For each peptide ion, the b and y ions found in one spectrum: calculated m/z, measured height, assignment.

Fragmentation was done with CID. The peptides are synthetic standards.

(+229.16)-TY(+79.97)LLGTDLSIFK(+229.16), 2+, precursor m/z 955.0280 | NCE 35
331.218 5 b1
376.276 33 y1
476.289 1 y6++
523.344 45 y2
555.324 4 y8++
574.248 9 b2
636.428 19 y3
668.408 2 y10++
687.332 25 b3
723.460 27 y4
800.416 47 b4
836.544 100 y5
857.437 17 b5
1052.619 14 y7
1073.512 83 b7
1109.640 60 y8
1186.596 21 b8
1222.724 23 y9
1273.628 3 b9
1335.808 11 y10
1386.712 3 b10
1533.780 20 b11
1578.838 5 y11

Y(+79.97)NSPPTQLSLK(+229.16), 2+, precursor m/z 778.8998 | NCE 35
358.080 4 b2
376.276 38 y1
445.112 5 b3
459.795 3 y6++
489.360 11 y2
508.321 2 y7++
542.165 2 b4
556.847 100 y8++
576.392 43 y3
600.363 51 y9++
639.217 1 b5
657.385 3 y10++
689.476 22 y4
817.534 7 y5
868.324 10 b7
918.582 3 y6
981.408 16 b8
1015.635 6 y7
1068.440 5 b9
1112.688 4 y8
1181.524 12 b10
1199.720 6 y9

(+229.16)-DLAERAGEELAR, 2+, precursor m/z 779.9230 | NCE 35
345.197 6 b1
359.240 7 y3
451.246 1 y8++
458.281 2 b2
471.764 2 b7++
488.283 14 y4
529.318 3 b3
551.286 1 y10++
600.807 2 b9++
607.828 100 y11++
657.349 4 b10++
658.361 9 b4
674.347 3 y6
692.867 5 b11++
745.384 7 y7
814.462 4 b5
885.499 1 b6
901.485 5 y8
942.521 2 b7
1071.563 11 b8
1200.606 7 b9
1214.649 5 y11
1313.690 2 b10
1384.727 6 b11

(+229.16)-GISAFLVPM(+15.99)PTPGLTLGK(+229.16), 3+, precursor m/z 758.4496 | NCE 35
376.276 5 y1
433.297 5 y2
457.797 4 y7++
546.381 2 y3
556.847 3 y9++
630.365 2 y10++
647.429 3 y4
678.892 100 y11++
705.413 3 b5
728.426 4 y12++
817.534 2 y6
818.497 4 b6
914.587 6 y7
917.566 43 b7
1112.688 2 y9
1161.654 2 b9
1356.776 4 y11
1359.754 3 b11

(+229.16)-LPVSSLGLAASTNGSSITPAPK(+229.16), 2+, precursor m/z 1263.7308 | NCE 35
376.276 19 y1
473.328 100 y2
539.375 14 b3
544.366 5 y3
626.407 10 b4
641.418 86 y4
694.883 5 y12++
713.440 29 b5
742.466 67 y5
765.920 10 y14++
826.524 38 b6
855.550 10 y6
883.545 24 b7
942.582 19 y7
951.031 10 y18++
996.629 43 b8
1029.614 14 y8
1067.666 62 b9
1086.636 24 y9
1092.607 29 y21++
1138.703 43 b10
1225.735 29 b11
1301.726 14 y11
1326.783 19 b12
1388.758 57 y12
1440.826 24 b13
1459.795 52 y13
1497.847 19 b14
1530.833 38 y14
1584.879 10 b15
1643.917 10 y15
1671.911 14 b16
1700.938 29 y16
1784.996 38 b17
1814.022 14 y17
1886.043 71 b18
1901.054 10 y18